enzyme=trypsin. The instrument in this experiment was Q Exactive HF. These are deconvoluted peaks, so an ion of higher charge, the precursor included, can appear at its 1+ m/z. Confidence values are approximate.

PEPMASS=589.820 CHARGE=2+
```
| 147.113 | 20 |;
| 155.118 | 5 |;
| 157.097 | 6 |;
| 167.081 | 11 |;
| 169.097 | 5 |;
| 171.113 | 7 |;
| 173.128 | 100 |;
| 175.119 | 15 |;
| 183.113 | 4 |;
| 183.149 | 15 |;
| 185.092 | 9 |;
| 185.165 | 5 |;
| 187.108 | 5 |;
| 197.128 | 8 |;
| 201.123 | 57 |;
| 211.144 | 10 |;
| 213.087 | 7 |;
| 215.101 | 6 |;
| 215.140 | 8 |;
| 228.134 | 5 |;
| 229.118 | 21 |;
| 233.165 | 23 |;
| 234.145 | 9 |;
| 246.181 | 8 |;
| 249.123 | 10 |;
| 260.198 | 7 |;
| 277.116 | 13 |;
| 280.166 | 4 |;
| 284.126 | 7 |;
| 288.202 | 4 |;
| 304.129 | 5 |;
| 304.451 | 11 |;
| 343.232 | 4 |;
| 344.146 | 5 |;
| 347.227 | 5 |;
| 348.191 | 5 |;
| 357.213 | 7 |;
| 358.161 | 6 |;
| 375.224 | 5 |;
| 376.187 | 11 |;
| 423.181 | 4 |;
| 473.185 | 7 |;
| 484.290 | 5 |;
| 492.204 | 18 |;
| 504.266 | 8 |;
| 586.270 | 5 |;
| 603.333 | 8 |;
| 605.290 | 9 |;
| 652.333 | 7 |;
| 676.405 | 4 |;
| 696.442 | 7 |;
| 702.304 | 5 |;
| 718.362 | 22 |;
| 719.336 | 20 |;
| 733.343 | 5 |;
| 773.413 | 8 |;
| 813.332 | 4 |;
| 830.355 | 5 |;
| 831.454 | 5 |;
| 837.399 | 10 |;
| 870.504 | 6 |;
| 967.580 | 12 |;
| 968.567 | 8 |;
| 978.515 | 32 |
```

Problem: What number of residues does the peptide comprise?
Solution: 10 amino acid residues.

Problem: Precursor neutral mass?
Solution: 1177.625 Da; that is (m/z − 1.00728) times 2.

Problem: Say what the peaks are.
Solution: y1 (147.113); y2 (246.181); y3 (375.224); y4 (504.266); y5 (603.333); y6 (718.362); y8 (978.515); b2 (201.123); b3 (348.191); y3-H2O (357.213); b2-H2O (183.113); a2 (173.128); int DV-CO (187.108); int DV (215.101); int ID (229.118); int DVE (344.146); int VEE (358.161); int FID (376.187); int DVEE (473.185)

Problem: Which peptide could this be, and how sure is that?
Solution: TVFIDVEEVK (0.99)

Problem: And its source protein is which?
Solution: MORC family CW-type zinc finger protein 4 (MORC4, Q8TE76), residues 70 to 79.

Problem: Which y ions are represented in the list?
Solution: y1, y2, y3, y4, y5, y6 and y8.

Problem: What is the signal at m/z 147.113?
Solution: The ion y1 accounts for m/z 147.113: the last residue (K), charge 1+.